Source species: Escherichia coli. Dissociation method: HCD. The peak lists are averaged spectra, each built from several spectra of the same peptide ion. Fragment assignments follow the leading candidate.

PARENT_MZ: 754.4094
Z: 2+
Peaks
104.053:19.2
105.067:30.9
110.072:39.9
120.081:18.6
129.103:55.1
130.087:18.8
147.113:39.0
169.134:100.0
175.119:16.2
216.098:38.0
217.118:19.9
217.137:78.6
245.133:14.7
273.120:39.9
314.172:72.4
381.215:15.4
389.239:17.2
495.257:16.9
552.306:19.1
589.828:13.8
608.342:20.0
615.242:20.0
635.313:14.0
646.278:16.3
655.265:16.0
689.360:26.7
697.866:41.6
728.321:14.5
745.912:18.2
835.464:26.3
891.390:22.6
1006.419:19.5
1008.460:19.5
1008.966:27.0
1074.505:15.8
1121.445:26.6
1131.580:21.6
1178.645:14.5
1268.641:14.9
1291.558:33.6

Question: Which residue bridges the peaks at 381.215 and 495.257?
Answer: Difference 114.042, in line with asparagine (N) (residue mass 114.043).

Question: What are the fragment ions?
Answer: 147.113 y1, 381.215 y3, 495.257 y4, 608.342 y5, 835.464 y7, 1178.645 y10, 589.828 y10 2+, 697.866 y12 2+, 129.103 y1-H2O, 130.087 y1-NH3, 689.360 y12-NH3 2+, 120.081 immonium F

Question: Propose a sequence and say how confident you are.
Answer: {"ISETNKNILNSFK": "99%"}

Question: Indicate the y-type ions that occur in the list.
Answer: y1, y3, y4, y5, y7, y10 and y12.

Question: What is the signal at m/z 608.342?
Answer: The peak at m/z 608.342 belongs to y5, i.e. the last 5 residues (LNSFK), charge 1+.